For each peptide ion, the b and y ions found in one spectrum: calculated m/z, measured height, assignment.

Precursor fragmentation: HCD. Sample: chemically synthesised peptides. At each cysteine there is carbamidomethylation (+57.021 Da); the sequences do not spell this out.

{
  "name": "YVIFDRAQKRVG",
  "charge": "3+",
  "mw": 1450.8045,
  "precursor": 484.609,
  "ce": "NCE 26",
  "peaks": [[263.139, 9, "b2"], [376.223, 1, "b3"], [407.754, 3, "y7++"], [459.304, 1, "y4"], [465.267, 3, "y8++"], [538.802, 21, "y9++"], [595.344, 100, "y10++"], [644.878, 16, "y11++"], [658.399, 1, "y6"]]
}

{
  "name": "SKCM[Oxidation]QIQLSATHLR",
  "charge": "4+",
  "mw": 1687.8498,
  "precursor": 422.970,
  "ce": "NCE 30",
  "peaks": [[175.119, 46, "y1"], [213.135, 4, "y3++"], [216.134, 21, "b2"], [263.658, 16, "y4++"], [288.203, 22, "y2"], [299.177, 12, "y5++"], [326.133, 4, "b5++"], [342.693, 44, "y6++"], [376.165, 13, "b3"], [399.235, 23, "y7++"], [425.262, 45, "y3"], [523.200, 13, "b4"], [526.310, 46, "y4"], [597.347, 43, "y5"], [651.259, 32, "b5"], [684.379, 100, "y6"], [764.343, 4, "b6"], [797.463, 24, "y7"]]
}

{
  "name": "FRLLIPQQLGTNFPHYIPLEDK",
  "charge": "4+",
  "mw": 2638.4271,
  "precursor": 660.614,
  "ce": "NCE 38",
  "peaks": [[147.113, 13, "y1"], [262.140, 26, "y2"], [304.177, 7, "b2"], [322.218, 1, "b5++"], [370.745, 4, "b6++"], [371.198, 1, "y9+++"], [391.182, 9, "y3"], [417.261, 7, "b3"], [434.774, 1, "b7++"], [498.803, 3, "b8++"], [504.266, 4, "y4"], [507.766, 7, "y8++"], [530.345, 43, "b4"], [555.345, 1, "b9++"], [556.293, 8, "y9++"], [601.319, 55, "y5"], [629.827, 1, "y10++"], [643.429, 100, "b5"], [666.342, 1, "y17+++"], [686.848, 2, "y11++"], [714.403, 8, "y6"], [737.372, 3, "y12++"], [740.482, 1, "b6"], [765.883, 6, "y13++"], [822.425, 3, "y14++"], [868.540, 12, "b7"], [877.467, 8, "y7"], [886.454, 1, "y15++"], [996.599, 6, "b8"], [1014.525, 4, "y8"], [1111.578, 12, "y9"], [1258.647, 1, "y10"]]
}

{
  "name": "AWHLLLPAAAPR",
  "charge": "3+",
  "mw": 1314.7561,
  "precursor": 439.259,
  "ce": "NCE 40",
  "peaks": [[136.589, 1, "y2++"], [175.119, 32, "y1"], [272.172, 23, "y2"], [291.672, 23, "y6++"], [343.209, 19, "y3"], [395.183, 85, "b3"], [414.246, 81, "y4"], [461.298, 4, "y9++"], [485.283, 100, "y5"], [508.267, 47, "b4"], [582.336, 67, "y6"], [621.351, 24, "b5"], [734.435, 9, "b6"]]
}

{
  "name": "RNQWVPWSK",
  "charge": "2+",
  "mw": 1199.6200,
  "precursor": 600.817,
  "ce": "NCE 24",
  "peaks": [[147.113, 9, "y1"], [234.145, 25, "y2"], [342.682, 4, "b5++"], [391.209, 4, "b6++"], [399.210, 1, "b3"], [420.224, 3, "y3"], [484.248, 1, "b7++"], [517.277, 76, "y4"], [527.765, 3, "b8++"], [585.289, 7, "b4"], [616.345, 4, "y5"], [684.358, 100, "b5"], [781.410, 3, "b6"], [967.490, 24, "b7"], [1044.526, 1, "y8"], [1054.522, 14, "b8"]]
}

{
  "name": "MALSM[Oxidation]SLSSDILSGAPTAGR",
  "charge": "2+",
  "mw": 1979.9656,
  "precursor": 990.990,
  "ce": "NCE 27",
  "peaks": [[175.119, 6, "y1"], [203.085, 13, "b2"], [232.140, 14, "y2"], [303.178, 5, "y3"], [316.169, 9, "b3"], [403.201, 5, "b4"], [404.225, 4, "y4"], [501.278, 98, "y5"], [550.236, 4, "b5"], [572.315, 15, "y6"], [629.337, 46, "y7"], [637.268, 5, "b6"], [716.369, 73, "y8"], [716.376, 73, "y15++"], [750.352, 6, "b7"], [829.453, 54, "y9"], [837.384, 12, "b8"], [889.951, 4, "y18++"], [942.537, 22, "y10"], [1039.443, 12, "b10"], [1057.564, 30, "y11"], [1144.596, 42, "y12"], [1231.628, 100, "y13"], [1344.712, 24, "y14"], [1431.744, 37, "y15"], [1480.702, 12, "b15"], [1578.779, 12, "y16"], [1665.811, 12, "y17"]]
}

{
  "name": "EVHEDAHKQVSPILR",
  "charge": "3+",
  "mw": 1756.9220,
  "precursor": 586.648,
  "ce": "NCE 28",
  "peaks": [[175.119, 15, "y1"], [229.118, 9, "b2"], [249.674, 4, "y4++"], [288.203, 2, "y2"], [293.190, 3, "y5++"], [366.177, 28, "b3"], [406.753, 3, "y7++"], [470.801, 62, "y8++"], [473.723, 35, "b8++"], [495.220, 8, "b4"], [498.340, 36, "y4"], [537.752, 30, "b9++"], [539.330, 13, "y9++"], [574.849, 76, "y10++"], [585.372, 71, "y5"], [610.247, 24, "b5"], [630.802, 9, "b11++"], [632.362, 25, "y11++"], [681.284, 11, "b6"], [684.440, 70, "y6"], [696.883, 76, "y12++"], [735.870, 3, "b13++"], [765.413, 100, "y13++"], [792.412, 3, "b14++"], [812.499, 80, "y7"], [818.343, 15, "b7"], [940.594, 11, "y8"], [946.438, 7, "b8"], [1074.496, 5, "b9"]]
}